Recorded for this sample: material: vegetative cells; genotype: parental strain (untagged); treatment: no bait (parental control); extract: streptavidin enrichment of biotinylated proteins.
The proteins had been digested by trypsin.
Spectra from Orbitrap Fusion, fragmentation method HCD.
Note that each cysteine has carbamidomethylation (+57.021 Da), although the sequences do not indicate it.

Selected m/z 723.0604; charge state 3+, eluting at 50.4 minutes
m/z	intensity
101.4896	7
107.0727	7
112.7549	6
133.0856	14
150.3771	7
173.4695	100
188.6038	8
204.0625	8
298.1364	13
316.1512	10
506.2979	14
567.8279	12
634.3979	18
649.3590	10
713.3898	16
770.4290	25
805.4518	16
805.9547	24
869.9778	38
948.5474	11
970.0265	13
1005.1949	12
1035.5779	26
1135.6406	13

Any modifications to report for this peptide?
No modification to report.

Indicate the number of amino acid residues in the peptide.
20 amino acid residues.

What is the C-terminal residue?
Lysine, K.

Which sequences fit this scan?
  LDSIEALQYVSSGAVKPVYK | 99%

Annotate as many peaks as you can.
298.1364 -> b3-H2O, 316.1512 -> b3, 506.2979 -> y4, 567.8279 -> y11++, 634.3979 -> y5, 649.3590 -> y12++, 713.3898 -> y13++, 805.4518 -> y15++, 805.9547 -> y15++ M+1, 869.9778 -> y16++, 948.5474 -> y9, 970.0265 -> y18++, 1035.5779 -> y10

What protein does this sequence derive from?
alcohol dehydrogenase (SJAG_03196, B6K3K6), residues 397 to 416.

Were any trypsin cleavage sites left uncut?
No, none.